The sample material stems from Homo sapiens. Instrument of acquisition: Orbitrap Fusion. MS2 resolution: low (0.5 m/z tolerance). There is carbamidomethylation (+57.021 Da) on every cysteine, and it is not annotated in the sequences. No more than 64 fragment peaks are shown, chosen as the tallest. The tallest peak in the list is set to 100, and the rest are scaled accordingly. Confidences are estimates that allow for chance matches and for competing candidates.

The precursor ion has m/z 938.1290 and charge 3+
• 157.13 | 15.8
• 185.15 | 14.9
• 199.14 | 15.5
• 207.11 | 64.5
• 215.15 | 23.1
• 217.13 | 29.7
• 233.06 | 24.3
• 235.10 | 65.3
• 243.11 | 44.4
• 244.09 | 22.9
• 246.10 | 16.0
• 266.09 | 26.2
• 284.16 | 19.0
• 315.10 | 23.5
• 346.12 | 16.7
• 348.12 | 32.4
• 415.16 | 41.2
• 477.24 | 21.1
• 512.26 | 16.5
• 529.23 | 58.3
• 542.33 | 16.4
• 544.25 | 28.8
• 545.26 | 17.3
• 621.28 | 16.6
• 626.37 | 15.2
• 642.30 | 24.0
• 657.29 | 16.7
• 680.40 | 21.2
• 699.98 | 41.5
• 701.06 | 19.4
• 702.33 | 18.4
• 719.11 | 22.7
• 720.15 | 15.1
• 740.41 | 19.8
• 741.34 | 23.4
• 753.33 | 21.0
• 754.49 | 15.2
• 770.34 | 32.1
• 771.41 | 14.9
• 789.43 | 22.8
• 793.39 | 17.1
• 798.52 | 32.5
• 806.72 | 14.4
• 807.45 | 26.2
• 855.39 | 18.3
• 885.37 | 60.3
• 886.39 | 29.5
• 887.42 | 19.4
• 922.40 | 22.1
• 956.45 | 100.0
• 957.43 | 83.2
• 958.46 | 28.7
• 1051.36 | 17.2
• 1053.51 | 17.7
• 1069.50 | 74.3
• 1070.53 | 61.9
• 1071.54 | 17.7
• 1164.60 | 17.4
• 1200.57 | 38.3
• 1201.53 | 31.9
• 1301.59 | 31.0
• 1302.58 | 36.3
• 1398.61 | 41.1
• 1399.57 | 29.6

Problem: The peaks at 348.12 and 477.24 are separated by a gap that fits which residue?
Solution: Here the gap is 129.12, a match for glutamate (E) with its residue mass of 129.04.

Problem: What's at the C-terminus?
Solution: The residue is lysine (K).

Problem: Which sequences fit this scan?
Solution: SFLENQK[Label:13C(6)15N(2)]PTSEEITMIADQLNMEK[Label:13C(6)15N(2)] 0.99

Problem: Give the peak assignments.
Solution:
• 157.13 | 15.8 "none"
• 185.15 | 14.9 "none"
• 199.14 | 15.5 "none"
• 207.11 | 64.5 "a2"
• 215.15 | 23.1 "none"
• 217.13 | 29.7 "b2-18"
• 233.06 | 24.3 "none"
• 235.10 | 65.3 "b2"
• 243.11 | 44.4 "none"
• 244.09 | 22.9 "none"
• 246.10 | 16.0 "none"
• 266.09 | 26.2 "y2-18"
• 284.16 | 19.0 "y2"
• 315.10 | 23.5 "none"
• 346.12 | 16.7 "none"
• 348.12 | 32.4 "b3"
• 415.16 | 41.2 "y3"
• 477.24 | 21.1 "b4"
• 512.26 | 16.5 "y4-17"
• 529.23 | 58.3 "y4"
• 542.33 | 16.4 "none"
• 544.25 | 28.8 "none"
• 545.26 | 17.3 "none"
• 621.28 | 16.6 "none"
• 626.37 | 15.2 "none"
• 642.30 | 24.0 "y5"
• 657.29 | 16.7 "none"
• 680.40 | 21.2 "none"
• 699.98 | 41.5 "b12^2"
• 701.06 | 19.4 "none"
• 702.33 | 18.4 "b6-17"
• 719.11 | 22.7 "none"
• 720.15 | 15.1 "none"
• 740.41 | 19.8 "none"
• 741.34 | 23.4 "y19^3"
• 753.33 | 21.0 "y6-17"
• 754.49 | 15.2 "none"
• 770.34 | 32.1 "y6"
• 771.41 | 14.9 "y6 iso1"
• 789.43 | 22.8 "none"
• 793.39 | 17.1 "none"
• 798.52 | 32.5 "none"
• 806.72 | 14.4 "b14^2"
• 807.45 | 26.2 "none"
• 855.39 | 18.3 "b7"
• 885.37 | 60.3 "y7"
• 886.39 | 29.5 "y7 iso1"
• 887.42 | 19.4 "none"
• 922.40 | 22.1 "none"
• 956.45 | 100.0 "y8"
• 957.43 | 83.2 "none"
• 958.46 | 28.7 "none"
• 1051.36 | 17.2 "none"
• 1053.51 | 17.7 "b9"
• 1069.50 | 74.3 "y9"
• 1070.53 | 61.9 "y9 iso1"
• 1071.54 | 17.7 "none"
• 1164.60 | 17.4 "none"
• 1200.57 | 38.3 "y10"
• 1201.53 | 31.9 "y10 iso1"
• 1301.59 | 31.0 "y11"
• 1302.58 | 36.3 "none"
• 1398.61 | 41.1 "b12"
• 1399.57 | 29.6 "b12 iso1"

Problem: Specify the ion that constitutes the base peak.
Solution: Ion y8 is the peak at m/z 956.45: the last 8 residues (ADQLNMEK), charge 1+.

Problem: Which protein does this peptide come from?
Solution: POU domain, class 2, transcription factor 1 (POU2F1, P14859), residues 397 to 420.